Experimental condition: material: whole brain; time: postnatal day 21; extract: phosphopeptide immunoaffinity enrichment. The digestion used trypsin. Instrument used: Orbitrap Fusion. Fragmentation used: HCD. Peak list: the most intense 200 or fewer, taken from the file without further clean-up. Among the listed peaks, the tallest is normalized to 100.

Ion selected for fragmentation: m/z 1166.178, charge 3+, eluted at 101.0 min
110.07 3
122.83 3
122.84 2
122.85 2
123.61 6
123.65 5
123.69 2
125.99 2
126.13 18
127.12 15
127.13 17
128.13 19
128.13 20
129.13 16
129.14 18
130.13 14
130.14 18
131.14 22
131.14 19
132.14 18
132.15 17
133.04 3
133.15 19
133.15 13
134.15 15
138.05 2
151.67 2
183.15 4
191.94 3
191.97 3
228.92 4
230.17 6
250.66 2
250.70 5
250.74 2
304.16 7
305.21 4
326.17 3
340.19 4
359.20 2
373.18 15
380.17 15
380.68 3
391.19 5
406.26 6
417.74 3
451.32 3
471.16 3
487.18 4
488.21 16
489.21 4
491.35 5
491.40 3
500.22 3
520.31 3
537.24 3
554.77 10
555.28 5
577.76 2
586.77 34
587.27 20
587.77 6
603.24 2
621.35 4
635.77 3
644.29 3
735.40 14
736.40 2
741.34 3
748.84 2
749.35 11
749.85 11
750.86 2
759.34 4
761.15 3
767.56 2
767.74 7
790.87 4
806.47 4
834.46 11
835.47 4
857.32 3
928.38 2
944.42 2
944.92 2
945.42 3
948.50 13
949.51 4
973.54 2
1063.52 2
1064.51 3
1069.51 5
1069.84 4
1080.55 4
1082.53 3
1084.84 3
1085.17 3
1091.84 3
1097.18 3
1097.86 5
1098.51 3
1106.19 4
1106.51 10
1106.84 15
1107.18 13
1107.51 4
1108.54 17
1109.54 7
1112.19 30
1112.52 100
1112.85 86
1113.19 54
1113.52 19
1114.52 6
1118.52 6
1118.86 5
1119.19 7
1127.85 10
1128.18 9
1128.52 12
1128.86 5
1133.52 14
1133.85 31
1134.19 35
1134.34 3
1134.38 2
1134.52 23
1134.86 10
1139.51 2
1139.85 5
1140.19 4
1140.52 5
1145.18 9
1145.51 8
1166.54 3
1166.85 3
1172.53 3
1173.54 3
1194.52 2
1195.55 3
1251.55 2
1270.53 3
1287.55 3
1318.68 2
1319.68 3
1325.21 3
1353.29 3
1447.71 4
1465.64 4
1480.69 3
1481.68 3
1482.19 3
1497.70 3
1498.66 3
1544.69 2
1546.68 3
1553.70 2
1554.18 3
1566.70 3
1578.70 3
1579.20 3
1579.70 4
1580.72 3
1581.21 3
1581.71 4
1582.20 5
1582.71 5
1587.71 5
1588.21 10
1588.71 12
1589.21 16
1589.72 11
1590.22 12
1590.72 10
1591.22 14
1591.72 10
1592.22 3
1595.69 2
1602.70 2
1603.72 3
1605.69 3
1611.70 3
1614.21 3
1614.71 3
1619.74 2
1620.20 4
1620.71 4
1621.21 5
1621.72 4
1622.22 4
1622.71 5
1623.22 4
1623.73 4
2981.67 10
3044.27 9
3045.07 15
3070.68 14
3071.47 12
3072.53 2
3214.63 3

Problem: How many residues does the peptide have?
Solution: The peptide is 26 residues long.

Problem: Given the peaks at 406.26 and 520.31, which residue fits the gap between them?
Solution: With a residue mass of 114.04, asparagine (N) matches the gap of 114.05.

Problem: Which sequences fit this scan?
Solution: (tmtpro)-TNTNVNC(cam)PIEC(cam)FM(ox)PLDVQADRDDS(ph)RE
Reliability: 0.99

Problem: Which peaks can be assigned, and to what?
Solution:
mz,ion
126.13,reporter
127.12,reporter
127.13,reporter
128.13,reporter
128.13,reporter
129.13,reporter
129.14,reporter
130.13,reporter
130.14,reporter
131.14,reporter
131.14,reporter
132.14,reporter
132.15,reporter
133.04,imm(C(cam))
133.15,reporter
133.15,reporter
134.15,reporter
304.16,y2
305.21,intact tag
326.17,int. PLD
340.19,int. PIE
373.18,y3-H3PO4
380.17,y6-H3PO4++
380.68,y6-H3PO4++ M+1
406.26,b1
471.16,y3
488.21,y4-H3PO4
489.21,y4-H3PO4 M+1
500.22,int. C(cam)PIE
520.31,b2
537.24,y9-H3PO4++
586.77,y10-H3PO4++
587.27,y10-H3PO4++ M+1
587.77,y10-H3PO4++ M+2
603.24,y5-H3PO4
621.35,b3
644.29,y11-H3PO4++
735.40,b4
736.40,b4 M+1
749.35,y13-H3PO4++
749.85,y13-H3PO4++ M+1
759.34,y6-H3PO4
806.47,a5
834.46,b5
835.47,b5 M+1
857.32,y6
948.50,b6
949.51,b6 M+1
1080.55,a7
1108.54,b7
1109.54,b7 M+1
1133.52,p-H3PO4+++
1133.85,p-H3PO4+++ M+1
1134.19,p-H3PO4+++ M+2
1134.52,p-H3PO4+++ M+3
1172.53,y10-H3PO4
1173.54,y10-H3PO4 M+1
1287.55,y11-H3PO4
1318.68,b9
1319.68,b9 M+1
1447.71,b10
1497.70,y13-H3PO4